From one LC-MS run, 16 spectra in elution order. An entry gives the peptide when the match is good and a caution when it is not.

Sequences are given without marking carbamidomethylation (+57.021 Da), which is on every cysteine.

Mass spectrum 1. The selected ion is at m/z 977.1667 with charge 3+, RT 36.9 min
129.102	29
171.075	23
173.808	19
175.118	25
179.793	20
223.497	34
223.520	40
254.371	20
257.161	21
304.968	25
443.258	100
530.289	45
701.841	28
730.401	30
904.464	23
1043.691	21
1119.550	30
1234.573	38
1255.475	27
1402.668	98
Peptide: LEQQKPAVIAASTTSPAN[Deamidated]NTSSTVSPAQK isolated at M+2 [highly likely]; else LEQQKPAVIAASTTSPANN[Deamidated]TSSTVSPAQK isolated at M+2 [less likely]
Theoretical neutral mass: 2926.4884 Da | Intensity explained: 63% | Protein match: Bromodomain PHD finger transcription factor (Bptf, A2A654) | Order taken from the database: L1-S15, P16-A17, N19-T20, T23-V24, P26-K29
Annotated peaks (best match): y1-H2O = 129.102, y2-H2O = 257.161, y4 = 443.258, y5 = 530.289, y14^2 = 701.841, y7 = 730.401, y9 = 904.464, y11 = 1119.550, y12 = 1234.573, y14 = 1402.668

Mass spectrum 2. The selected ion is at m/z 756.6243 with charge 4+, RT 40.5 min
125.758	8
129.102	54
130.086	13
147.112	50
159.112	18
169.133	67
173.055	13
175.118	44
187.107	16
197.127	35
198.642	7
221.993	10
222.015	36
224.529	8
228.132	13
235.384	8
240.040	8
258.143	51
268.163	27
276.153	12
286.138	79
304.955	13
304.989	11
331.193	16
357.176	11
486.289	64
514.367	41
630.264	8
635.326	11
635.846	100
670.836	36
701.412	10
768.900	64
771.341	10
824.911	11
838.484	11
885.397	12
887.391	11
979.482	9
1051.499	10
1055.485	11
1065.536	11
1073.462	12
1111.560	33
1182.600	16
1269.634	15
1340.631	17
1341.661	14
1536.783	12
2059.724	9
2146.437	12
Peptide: DGLASYNHSQVSVQPVASAGSEHSKPLEK isolated at M+1 [almost certain]
Theoretical neutral mass: 3021.4792 Da | Intensity explained: 63% | Protein match: Aryl hydrocarbon receptor nuclear translocator (Arnt, P53762) | Order taken from the database: D1-G2, S5-Q10, V11-Q14, P15-V16, G20-E22, S24-K25, P26-L27
Annotated peaks: y1-H2O = 129.102, y1-NH3 = 130.086, y1 = 147.112, VS-CO internal = 159.112, PV-CO internal = 169.133, b2 = 173.055, VS internal = 187.107, PV internal = 197.127, QV internal = 228.132, a3 = 258.143, PVA internal = 268.163, y2 = 276.153, b3 = 286.138, b4 = 357.176, y4 = 486.289, y12^2 = 635.326, y13^2 = 670.836, y6 = 701.412, y15^2 = 768.900, y7 = 838.484, b10 = 1073.462, y10 = 1111.560, y11 = 1182.600, y12 = 1269.634, b13-H2O = 1340.631, y15 = 1536.783

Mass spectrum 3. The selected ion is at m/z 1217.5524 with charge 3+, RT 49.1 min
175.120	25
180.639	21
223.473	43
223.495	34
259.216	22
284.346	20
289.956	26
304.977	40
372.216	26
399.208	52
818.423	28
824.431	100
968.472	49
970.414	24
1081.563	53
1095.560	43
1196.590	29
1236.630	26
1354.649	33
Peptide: ACTN[Deamidated]GSGSLGSTTPASSGTATAATNASADLGSPSLQHSR isolated at M+1 [about even]; else ACTNGSGSLGSTTPASSGTATAATN[Deamidated]ASADLGSPSLQHSR isolated at M+1 [less likely]
Annotated peaks (best match): y1 = 175.120, y3 = 399.208, y7 = 824.431, y9 = 968.472, y10 = 1081.563, y11 = 1196.590, y13 = 1354.649

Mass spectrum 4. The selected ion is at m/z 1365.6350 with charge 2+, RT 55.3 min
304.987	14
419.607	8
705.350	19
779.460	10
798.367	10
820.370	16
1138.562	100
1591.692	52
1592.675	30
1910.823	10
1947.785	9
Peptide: RVPVSQPGMADPHQFFDDTSSAPSR isolated at M+1 [about even]
Annotated peaks: y7 = 705.350, y8 = 820.370, b11 = 1138.562, y14 = 1591.692

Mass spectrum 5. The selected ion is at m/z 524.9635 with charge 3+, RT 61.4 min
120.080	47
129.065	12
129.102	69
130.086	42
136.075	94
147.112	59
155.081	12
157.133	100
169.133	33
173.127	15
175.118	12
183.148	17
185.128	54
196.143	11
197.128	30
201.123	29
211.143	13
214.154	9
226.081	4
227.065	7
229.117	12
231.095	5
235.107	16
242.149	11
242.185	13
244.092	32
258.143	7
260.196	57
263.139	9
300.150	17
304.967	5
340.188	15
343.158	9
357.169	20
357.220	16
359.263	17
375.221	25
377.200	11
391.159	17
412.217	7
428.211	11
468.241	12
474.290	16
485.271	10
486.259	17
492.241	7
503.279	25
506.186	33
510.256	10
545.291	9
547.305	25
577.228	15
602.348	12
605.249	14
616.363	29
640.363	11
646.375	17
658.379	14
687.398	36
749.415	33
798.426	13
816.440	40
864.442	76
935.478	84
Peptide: IKDLSTVEALQN[Deamidated]LK [almost certain]
Theoretical neutral mass: 1571.8770 Da | Intensity explained: 31% | Protein match: Acidic leucine-rich nuclear phosphoprotein 32 family member E (Anp32e, P97822) | Order taken from the database: I1-K2, D3-T6
Annotated peaks: y1-H2O = 129.102, y1-NH3 = 130.086, y1 = 147.112, b2 = 242.185, y2 = 260.196, b3-NH3 = 340.188, y3 = 375.221, ALQN[Deamidated] internal = 428.211, y4-H2O = 485.271, y4-NH3 = 486.259, y4 = 503.279, y5 = 616.363, b6-H2O = 640.363, b6 = 658.379, y6 = 687.398, y7-H2O = 798.426, y7 = 816.440

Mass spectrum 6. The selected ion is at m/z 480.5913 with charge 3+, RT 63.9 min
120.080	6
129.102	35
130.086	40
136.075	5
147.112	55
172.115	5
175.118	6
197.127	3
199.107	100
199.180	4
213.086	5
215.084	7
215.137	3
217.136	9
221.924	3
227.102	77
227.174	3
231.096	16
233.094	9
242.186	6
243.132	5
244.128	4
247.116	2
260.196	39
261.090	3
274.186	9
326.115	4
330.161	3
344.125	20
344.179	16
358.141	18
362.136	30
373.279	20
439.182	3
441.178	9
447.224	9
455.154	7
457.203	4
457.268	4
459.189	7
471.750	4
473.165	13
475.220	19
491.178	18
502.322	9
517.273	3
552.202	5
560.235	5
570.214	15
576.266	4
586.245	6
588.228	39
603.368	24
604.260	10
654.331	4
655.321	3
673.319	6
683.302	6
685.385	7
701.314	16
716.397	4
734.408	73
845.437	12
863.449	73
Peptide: MIISELVHN[Deamidated]NLR [less likely]; else EIGLQMHEELLK [less likely]
Annotated peaks (best match): y1 = 175.118, a2 = 217.136, y4 = 517.273, y5 = 654.331

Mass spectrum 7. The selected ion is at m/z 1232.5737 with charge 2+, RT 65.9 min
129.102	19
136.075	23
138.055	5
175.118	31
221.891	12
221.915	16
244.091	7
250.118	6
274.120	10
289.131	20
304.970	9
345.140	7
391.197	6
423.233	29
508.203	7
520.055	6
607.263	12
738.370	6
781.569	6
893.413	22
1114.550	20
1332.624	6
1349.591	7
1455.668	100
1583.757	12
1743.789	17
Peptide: VTENYLCKPEDNVYSIDFTR isolated at M+1 [highly likely]
Theoretical neutral mass: 2462.1424 Da | Intensity explained: 74% | Protein match: Protein unc-119 homolog B (Unc119b, Q8C4B4) | Order taken from the database: V1-Y5, P9-D11, N12-Y14, S15-D17, F18-T19
Annotated peaks: Imm-Y = 136.075, y1 = 175.118, EN internal = 244.091, LC internal = 274.120, CK internal = 289.131, TEN internal = 345.140, NYL internal = 391.197, y3 = 423.233, TENY internal = 508.203, b5 = 607.263, y6 = 738.370, y9 = 1114.550, b11 = 1349.591, y12 = 1455.668, y13 = 1583.757, y14 = 1743.789

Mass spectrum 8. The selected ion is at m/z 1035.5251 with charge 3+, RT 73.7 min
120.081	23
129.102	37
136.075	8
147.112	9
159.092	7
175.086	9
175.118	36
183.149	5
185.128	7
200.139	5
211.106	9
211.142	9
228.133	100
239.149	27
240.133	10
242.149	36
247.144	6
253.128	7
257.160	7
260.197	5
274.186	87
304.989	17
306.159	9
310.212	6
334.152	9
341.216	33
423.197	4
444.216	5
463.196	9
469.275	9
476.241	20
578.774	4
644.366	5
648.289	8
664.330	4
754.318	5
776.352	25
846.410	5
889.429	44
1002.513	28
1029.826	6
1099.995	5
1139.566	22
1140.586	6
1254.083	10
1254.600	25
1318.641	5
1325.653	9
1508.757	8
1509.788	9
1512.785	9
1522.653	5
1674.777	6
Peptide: VQLQKPLVLN[Deamidated]EADNTDWHLLQGDSDVR [about even]; else VQLQKPLVLNEADN[Deamidated]TDWHLLQGDSDVR [about even]
Protein match: Kunitz-type protease inhibitor 1 (Spint1, Q9R097)
Annotated peaks (best match): Imm-W = 159.092, y1 = 175.118, PL-CO internal = 183.149, a2 = 200.139, b2-NH3 = 211.106, PL internal = 211.142, b2 = 228.133, QL internal = 242.149, y2-NH3 = 257.160, y2 = 274.186, PLV internal = 310.212, b3 = 341.216, b4 = 469.275, y4 = 476.241, y6 = 648.289, y7 = 776.352, y8 = 889.429, y9 = 1002.513, y19^2 = 1099.995, y10 = 1139.566, y22^2 = 1254.600, y23^2 = 1318.641, y11 = 1325.653

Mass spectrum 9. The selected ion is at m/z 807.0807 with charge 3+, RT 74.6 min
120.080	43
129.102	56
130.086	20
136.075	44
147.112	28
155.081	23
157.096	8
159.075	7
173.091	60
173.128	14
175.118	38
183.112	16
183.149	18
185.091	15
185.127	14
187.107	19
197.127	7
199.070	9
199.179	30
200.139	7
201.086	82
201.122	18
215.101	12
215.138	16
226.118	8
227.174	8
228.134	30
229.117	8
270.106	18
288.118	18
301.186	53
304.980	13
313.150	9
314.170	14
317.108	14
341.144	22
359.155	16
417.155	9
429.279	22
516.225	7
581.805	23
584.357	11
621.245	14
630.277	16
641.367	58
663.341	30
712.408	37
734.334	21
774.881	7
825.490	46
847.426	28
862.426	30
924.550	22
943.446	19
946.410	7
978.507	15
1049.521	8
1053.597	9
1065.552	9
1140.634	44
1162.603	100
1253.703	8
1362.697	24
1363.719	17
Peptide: AELNSDVDVISLPSSSDFIKPGK isolated at M+1 [highly likely]
Theoretical neutral mass: 2417.2326 Da | Intensity explained: 39% | Protein match: Mast cell protease 2 (Mcpt2, P15119) | Order taken from the database: A1-E2, N4-L12, S14-I19, P21-G22
Annotated peaks: Imm-F = 120.080, y1-H2O = 129.102, y1-NH3 = 130.086, y1 = 147.112, a2 = 173.091, y2-NH3 = 187.107, b2 = 201.086, y3 = 301.186, b3 = 314.170, NSD internal = 317.108, PSSS internal = 359.155, y4 = 429.279, y11^2 = 581.805, PSSSDF internal = 621.245, y10 = 1065.552, y11 = 1162.603

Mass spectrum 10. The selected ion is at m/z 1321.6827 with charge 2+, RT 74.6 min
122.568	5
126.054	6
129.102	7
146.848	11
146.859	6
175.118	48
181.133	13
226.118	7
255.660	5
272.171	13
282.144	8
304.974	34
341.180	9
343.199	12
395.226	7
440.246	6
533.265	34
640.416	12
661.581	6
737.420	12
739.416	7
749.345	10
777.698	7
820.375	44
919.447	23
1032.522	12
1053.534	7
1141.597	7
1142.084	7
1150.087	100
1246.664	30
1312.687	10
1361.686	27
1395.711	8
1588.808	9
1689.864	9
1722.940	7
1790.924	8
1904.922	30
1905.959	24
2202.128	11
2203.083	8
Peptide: KDVPPSINTTNIDTLLVATDQTER isolated at M+1 [almost certain]
Theoretical neutral mass: 2640.3606 Da | Intensity explained: 72% | Protein match: CCR4-NOT transcription complex subunit 1 (Cnot1, Q6ZQ08) | Order taken from the database: K1-V3, P5-I7, N11-I12, T14-L15, T19-D20, Q21-E23
Annotated peaks: y1 = 175.118, b2-H2O = 226.118, PPS internal = 282.144, b3 = 343.199, PPSI internal = 395.226, b4 = 440.246, y4 = 533.265, b7 = 737.420, y6 = 749.345, y7 = 820.375, y8 = 919.447, y9 = 1032.522, y21-NH3^2 = 1141.597, y21^2 = 1150.087, y11 = 1246.664, prec-NH3^2 = 1312.687, y12 = 1361.686, b13 = 1395.711, y14 = 1588.808, y15 = 1689.864, b16 = 1722.940, y16 = 1790.924, y17 = 1904.922, y20 = 2202.128

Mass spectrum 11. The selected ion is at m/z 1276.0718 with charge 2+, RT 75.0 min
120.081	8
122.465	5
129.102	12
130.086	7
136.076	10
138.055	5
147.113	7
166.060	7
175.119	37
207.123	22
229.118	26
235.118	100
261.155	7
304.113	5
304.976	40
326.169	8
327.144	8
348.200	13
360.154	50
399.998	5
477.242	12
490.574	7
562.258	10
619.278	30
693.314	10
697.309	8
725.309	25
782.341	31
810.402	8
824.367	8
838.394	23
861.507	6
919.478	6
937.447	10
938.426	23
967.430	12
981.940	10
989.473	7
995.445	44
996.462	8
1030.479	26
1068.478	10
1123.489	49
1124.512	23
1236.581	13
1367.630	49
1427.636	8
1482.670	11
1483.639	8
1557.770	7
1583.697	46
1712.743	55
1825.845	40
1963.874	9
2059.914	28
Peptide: LDMMPHLETDMIQGGVYGSGGGER isolated at M+1 [almost certain]
Theoretical neutral mass: 2549.1349 Da | Intensity explained: 74% | Protein match: A-kinase anchor protein 8-like (Akap8l, Q9R0L7) | Order taken from the database: L1-D2, G15-V16, S19-E23
Annotated peaks: Imm-Y = 136.076, y1 = 175.119, PH-CO internal = 207.123, b2 = 229.118, PH internal = 235.118, PHL internal = 348.200, b3 = 360.154, PHLE internal = 477.242, y6 = 562.258, y7 = 619.278, PHLETD internal = 693.314, a6 = 697.309, b6 = 725.309, y8 = 782.341, a7 = 810.402, b7 = 838.394, y10 = 938.426, b8 = 967.430, y19^2 = 981.940, y11 = 995.445, y20^2 = 1030.479, b9 = 1068.478, y13 = 1236.581, y14 = 1367.630, b12 = 1427.636, y15 = 1482.670, y16 = 1583.697, y17 = 1712.743, y18 = 1825.845, y20 = 2059.914

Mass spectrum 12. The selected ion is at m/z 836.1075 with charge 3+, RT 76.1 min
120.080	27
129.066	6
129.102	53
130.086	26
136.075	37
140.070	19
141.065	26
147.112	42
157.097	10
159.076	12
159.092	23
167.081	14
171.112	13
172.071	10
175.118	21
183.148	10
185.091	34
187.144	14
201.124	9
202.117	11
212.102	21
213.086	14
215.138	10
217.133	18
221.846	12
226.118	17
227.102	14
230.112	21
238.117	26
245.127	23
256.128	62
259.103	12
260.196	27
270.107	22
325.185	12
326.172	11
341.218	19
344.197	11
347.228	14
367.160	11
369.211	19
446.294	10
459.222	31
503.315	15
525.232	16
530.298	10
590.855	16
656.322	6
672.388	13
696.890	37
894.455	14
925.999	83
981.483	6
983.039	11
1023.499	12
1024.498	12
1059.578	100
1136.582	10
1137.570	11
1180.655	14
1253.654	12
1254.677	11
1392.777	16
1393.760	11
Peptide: GTEPSALPFVDPN[Deamidated]ARPLAPEVSIK [highly likely]
Theoretical neutral mass: 2505.3115 Da | Intensity explained: 49% | Protein match: Multifunctional protein CAD (Cad, B2RQC6) | Order taken from the database: G1-T2, E3-L7, P8-D11, P12-N13, A14-A18, P19-E20
Annotated peaks: Imm-F = 120.080, y1-H2O = 129.102, y1-NH3 = 130.086, b2-H2O = 141.065, y1 = 147.112, b2 = 159.076, y4-NH3^2 = 215.138, PSA-H2O internal = 238.117, PSA internal = 256.128, y2 = 260.196, b3-H2O = 270.107, PEV internal = 326.172, PFV internal = 344.197, y3 = 347.228, b4-H2O = 367.160, PSAL internal = 369.211, y4 = 446.294, PFVD internal = 459.222, b6-H2O = 525.232, y11^2 = 590.855, b7 = 656.322, y6 = 672.388, y13^2 = 696.890, y17^2 = 925.999, prec^2 = 1253.654, y13 = 1392.777

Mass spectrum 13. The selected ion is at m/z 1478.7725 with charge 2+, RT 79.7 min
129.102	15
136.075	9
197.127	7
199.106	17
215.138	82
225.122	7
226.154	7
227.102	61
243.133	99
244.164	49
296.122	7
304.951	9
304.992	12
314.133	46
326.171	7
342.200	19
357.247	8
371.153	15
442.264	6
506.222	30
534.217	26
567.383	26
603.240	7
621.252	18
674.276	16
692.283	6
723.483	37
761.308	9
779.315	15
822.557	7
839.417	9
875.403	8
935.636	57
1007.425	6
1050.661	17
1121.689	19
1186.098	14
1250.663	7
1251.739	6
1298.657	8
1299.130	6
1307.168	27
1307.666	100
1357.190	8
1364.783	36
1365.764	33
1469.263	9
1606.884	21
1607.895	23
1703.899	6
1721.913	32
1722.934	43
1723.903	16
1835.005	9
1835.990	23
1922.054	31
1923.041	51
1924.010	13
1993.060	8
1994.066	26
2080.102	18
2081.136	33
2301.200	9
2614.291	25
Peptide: EIVPESGYSASIDEIN[Deamidated]EADLVRPLLPK isolated at M+1 [more likely than not]; else EIVPESGYSASIDEINEADLVRPLLPK isolated at M+2 [less likely]
Protein match: Protein SON (Son, Q9QX47)
Annotated peaks (best match): y1-H2O = 129.102, Imm-Y = 136.075, VP internal = 197.127, PE-CO internal = 199.106, a2 = 215.138, b2-H2O = 225.122, y2-H2O = 226.154, PE internal = 227.102, b2 = 243.133, y2 = 244.164, PES-H2O internal = 296.122, PES internal = 314.133, VPE internal = 326.171, b3 = 342.200, y3 = 357.247, PESG internal = 371.153, PESGY internal = 534.217, y5 = 567.383, PESGYS internal = 621.252, y6 = 723.483, y7 = 822.557, b8 = 875.403, y8 = 935.636, y9 = 1050.661, y10 = 1121.689, y22-NH3^2 = 1186.098, y24-H2O^2 = 1298.657, y24-NH3^2 = 1299.130, y24^2 = 1307.666, y25^2 = 1357.190, y12 = 1365.764, prec-H2O^2 = 1469.263, y14 = 1607.895, y15 = 1722.934, y16 = 1835.990, y17 = 1923.041, y18 = 1994.066, y21 = 2301.200, y24 = 2614.291

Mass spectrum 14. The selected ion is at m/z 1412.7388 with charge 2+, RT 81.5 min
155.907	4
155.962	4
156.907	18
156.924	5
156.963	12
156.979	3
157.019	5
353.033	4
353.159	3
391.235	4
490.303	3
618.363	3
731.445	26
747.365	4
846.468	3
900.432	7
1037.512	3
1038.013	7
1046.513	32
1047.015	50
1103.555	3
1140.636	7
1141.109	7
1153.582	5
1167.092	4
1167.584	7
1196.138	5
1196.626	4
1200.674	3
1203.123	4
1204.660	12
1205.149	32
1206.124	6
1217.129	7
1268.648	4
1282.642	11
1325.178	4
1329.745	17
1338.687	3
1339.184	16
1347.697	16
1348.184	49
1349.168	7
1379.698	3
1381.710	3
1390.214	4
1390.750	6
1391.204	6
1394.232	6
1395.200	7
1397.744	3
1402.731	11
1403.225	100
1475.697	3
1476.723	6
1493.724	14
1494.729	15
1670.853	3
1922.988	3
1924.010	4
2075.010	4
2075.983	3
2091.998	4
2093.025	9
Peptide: EVADEVTRPRPAGDELLQ[Deamidated]DIQVMLK isolated at M+1 [highly likely]; else EVADEVTRPRPAGDELLQDIQVMLK isolated at M+2 [less likely]
Theoretical neutral mass: 2822.4484 Da | Intensity explained: 59% | Protein match: DNA replication licensing factor MCM5 (Mcm5, P49718) | Order taken from the database: V2-D4, V6-R8, P9-R10, P11-D14, E15-Q18
Annotated peaks (best match): y3 = 391.235, y4 = 490.303, y5 = 618.363, y6 = 731.445, b14^2 = 747.365, y7 = 846.468, b8 = 900.432, b19-H2O^2 = 1038.013, b19^2 = 1047.015, b20^2 = 1103.555, y20^2 = 1140.636, b10 = 1153.582, b21^2 = 1167.584, y21-H2O^2 = 1196.138, y21-NH3^2 = 1196.626, y21^2 = 1205.149, b22^2 = 1217.129, b23^2 = 1282.642, y24-H2O^2 = 1338.687, b24^2 = 1339.184, y24^2 = 1347.697, prec-H2O^2 = 1403.225, b14-H2O = 1475.697, b14-NH3 = 1476.723, b14 = 1493.724, b14+i = 1494.729, y15 = 1670.853, y17 = 1924.010, b19-H2O = 2075.010, b19-NH3 = 2075.983, b19 = 2093.025

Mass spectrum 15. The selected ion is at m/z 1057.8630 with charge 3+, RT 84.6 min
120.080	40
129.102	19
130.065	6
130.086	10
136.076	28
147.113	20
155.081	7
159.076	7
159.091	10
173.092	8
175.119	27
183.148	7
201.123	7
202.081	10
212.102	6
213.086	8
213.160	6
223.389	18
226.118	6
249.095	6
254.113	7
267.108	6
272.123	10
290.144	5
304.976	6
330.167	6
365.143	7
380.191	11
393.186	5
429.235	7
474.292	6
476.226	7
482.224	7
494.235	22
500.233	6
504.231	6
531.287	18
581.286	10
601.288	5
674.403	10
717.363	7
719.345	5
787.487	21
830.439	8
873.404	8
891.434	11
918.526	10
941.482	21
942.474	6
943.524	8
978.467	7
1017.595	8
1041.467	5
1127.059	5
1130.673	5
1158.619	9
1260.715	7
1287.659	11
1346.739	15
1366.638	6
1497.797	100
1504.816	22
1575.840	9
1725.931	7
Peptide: EHLNPQTASGSTEATAAGTSELVMLSLDLVK isolated at M+1 [almost certain]
Theoretical neutral mass: 3169.5813 Da | Intensity explained: 33% | Protein match: Transformation/transcription domain-associated protein (Trrap, Q80YV3) | Order taken from the database: E1-H2, P5-Q6, T7-A8, G10-A16, G18-T19, S20-E21, S26-L27, D28-V30
Annotated peaks: y1-H2O = 129.102, y1-NH3 = 130.086, y1 = 147.113, b2-H2O = 249.095, b2 = 267.108, SEL internal = 330.167, b3 = 380.191, y4 = 474.292, b4-H2O = 476.226, b4 = 494.235, y6 = 674.403, b6 = 719.345, y7 = 787.487, b8-H2O = 873.404, b8 = 891.434, y8 = 918.526, b9 = 978.467, y9 = 1017.595, y10 = 1130.673, y12 = 1346.739, y14 = 1504.816, y15 = 1575.840

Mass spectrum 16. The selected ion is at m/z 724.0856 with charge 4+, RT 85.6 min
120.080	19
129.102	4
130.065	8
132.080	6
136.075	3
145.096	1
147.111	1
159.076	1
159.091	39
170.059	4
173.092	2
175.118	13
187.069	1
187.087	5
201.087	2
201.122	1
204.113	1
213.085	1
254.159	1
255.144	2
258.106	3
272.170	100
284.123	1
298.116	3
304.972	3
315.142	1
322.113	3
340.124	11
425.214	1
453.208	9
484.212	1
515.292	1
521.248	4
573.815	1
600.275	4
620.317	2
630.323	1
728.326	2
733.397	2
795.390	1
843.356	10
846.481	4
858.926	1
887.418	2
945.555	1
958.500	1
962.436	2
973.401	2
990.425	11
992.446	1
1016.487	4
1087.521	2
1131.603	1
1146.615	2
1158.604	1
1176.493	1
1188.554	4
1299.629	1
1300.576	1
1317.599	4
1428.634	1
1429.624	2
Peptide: DSHIFQDFWQETAESLNTLDKDPR isolated at M+1 [highly likely]
Theoretical neutral mass: 2891.3362 Da | Intensity explained: 76% | Protein match: E3 ubiquitin-protein ligase RNF213 (Rnf213, E9Q555) | Order taken from the database: D1-H3, Q10-E14, S15-L16, N17-L19, K21-D22
Annotated peaks: Imm-F = 120.080, TA-CO internal = 145.096, Imm-W = 159.091, TA internal = 173.092, y1 = 175.118, AE internal = 201.087, SL internal = 201.122, DP internal = 213.085, y2-H2O = 254.159, y2-NH3 = 255.144, QE internal = 258.106, y2 = 272.170, WQ internal = 315.142, b3-H2O = 322.113, b3 = 340.124, a4 = 425.214, b4 = 453.208, y4 = 515.292, b5 = 600.275, y5 = 630.323, b6 = 728.326, b7 = 843.356, y15^2 = 858.926, y8 = 958.500, a8 = 962.436, b8-NH3 = 973.401, b8 = 990.425, y17-H2O^2 = 1016.487, y10 = 1158.604, b9 = 1176.493

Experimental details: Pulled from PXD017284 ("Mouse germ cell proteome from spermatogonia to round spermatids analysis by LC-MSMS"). The sample comes from Mus musculus. Experimental condition: material: male germ cells; fraction: fraction 2. Proteolysis: trypsin. Mass spectrometer Q Exactive HF, fragmentation HCD.